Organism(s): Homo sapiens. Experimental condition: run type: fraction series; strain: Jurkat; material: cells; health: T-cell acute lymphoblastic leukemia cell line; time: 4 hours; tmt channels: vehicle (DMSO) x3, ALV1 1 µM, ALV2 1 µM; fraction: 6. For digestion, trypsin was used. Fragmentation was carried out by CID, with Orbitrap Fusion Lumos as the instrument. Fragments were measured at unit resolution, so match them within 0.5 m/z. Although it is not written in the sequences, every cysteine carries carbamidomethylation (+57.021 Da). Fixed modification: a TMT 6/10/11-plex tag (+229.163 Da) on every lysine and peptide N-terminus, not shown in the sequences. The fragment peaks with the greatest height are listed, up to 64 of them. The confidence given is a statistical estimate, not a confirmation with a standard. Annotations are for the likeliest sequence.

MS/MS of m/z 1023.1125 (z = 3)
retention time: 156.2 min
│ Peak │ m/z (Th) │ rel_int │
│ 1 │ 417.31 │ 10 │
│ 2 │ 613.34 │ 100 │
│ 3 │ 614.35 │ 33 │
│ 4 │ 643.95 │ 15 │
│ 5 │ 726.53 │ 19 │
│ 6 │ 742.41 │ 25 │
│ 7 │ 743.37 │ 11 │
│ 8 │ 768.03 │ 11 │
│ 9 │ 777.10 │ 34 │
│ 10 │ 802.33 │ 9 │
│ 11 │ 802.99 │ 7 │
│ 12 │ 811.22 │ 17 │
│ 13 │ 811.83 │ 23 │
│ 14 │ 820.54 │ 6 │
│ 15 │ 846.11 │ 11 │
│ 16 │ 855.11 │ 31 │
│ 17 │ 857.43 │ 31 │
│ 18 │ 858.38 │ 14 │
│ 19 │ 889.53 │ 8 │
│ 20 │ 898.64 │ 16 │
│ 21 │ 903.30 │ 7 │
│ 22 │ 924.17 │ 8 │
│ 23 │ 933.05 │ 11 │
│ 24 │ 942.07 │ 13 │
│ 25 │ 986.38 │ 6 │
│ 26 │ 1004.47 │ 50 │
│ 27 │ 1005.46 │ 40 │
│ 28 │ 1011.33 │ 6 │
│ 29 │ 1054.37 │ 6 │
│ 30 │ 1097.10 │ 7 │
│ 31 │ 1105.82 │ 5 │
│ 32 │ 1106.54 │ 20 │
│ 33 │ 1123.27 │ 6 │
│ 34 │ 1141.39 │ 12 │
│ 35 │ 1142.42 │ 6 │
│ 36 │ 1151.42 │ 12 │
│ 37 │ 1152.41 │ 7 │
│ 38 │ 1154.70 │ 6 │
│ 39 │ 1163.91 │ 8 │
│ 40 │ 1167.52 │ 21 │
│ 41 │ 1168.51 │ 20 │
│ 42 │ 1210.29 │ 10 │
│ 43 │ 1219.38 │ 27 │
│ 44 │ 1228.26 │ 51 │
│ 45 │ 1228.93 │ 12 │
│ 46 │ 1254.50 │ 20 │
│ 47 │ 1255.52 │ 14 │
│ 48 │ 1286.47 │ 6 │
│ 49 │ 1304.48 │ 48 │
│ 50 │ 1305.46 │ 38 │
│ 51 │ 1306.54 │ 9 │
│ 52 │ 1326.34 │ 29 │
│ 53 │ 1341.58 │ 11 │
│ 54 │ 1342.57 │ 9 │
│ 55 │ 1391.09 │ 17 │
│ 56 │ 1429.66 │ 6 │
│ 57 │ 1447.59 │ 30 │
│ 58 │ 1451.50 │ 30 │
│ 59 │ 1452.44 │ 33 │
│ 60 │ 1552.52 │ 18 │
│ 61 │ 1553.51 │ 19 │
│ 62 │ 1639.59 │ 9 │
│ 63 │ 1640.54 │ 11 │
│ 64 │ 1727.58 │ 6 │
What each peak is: y(3) = 417.31 | y(5) = 613.34 | y(5) isotope = 614.35 | y(6) = 742.41 | y(6) isotope = 743.37 | b(12)-H2O 2+ = 811.22 | b(12) 2+ = 820.54 | b(13)-H2O 2+ = 855.11 | y(7) = 857.43 | y(7) isotope = 858.38 | b(15)-H2O 2+ = 942.07 | y(8)-H2O = 986.38 | y(8) = 1004.47 | y(8) isotope = 1005.46 | b(7) = 1054.37 | b(17)-H2O 2+ = 1097.10 | b(17) 2+ = 1105.82 | b(8)-H2O = 1123.27 | b(8) = 1141.39 | b(8) isotope = 1142.42 | b(18)-H2O 2+ = 1154.70 | b(18) 2+ = 1163.91 | y(9) = 1167.52 | b(19) 2+ = 1228.26 | y(10) = 1254.50 | y(10) isotope = 1255.52 | b(9)-H2O = 1286.47 | b(9) = 1304.48 | b(9) isotope = 1305.46 | b(21) 2+ = 1326.34 | y(11) = 1341.58 | y(11) isotope = 1342.57 | b(23) 2+ = 1447.59 | b(10) = 1451.50 | b(10) isotope = 1452.44 | b(11) = 1552.52 | b(11) isotope = 1553.51 | b(12) = 1639.59 | b(12) isotope = 1640.54
Hits:
1. YNDDSDDSYFTSSSSYFDEPVELR [0.99]
Modifications: only the fixed ones
Chemical formula: C131[13C]4H188N29[15N]O52
Explained intensity: 72%
Bonds covered: 15 of 23
Organism: Homo sapiens
Order not fixed by the main ion series: Y1-D7, P20-V21, E22-L23